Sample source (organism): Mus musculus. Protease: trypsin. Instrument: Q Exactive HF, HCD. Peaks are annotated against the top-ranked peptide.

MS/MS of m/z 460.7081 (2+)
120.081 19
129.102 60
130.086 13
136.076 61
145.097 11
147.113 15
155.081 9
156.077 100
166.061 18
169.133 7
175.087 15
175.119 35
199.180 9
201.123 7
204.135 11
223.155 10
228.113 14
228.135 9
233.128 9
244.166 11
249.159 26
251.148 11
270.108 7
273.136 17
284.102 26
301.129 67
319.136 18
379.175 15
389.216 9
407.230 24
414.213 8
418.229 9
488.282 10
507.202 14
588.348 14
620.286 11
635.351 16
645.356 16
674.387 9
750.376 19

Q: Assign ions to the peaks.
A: y1 +H = 156.077, y4 +GMY = 507.202, y5 +L = 620.286, y6^2+ +H = 379.175, b2 +YH = 301.129, b3 +L = 414.213, a2 = 273.136, imm(Y) = 136.076

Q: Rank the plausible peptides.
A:
- YHLGMYH (0.99)

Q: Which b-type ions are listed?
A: b2 and b3.

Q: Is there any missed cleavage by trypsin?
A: Zero.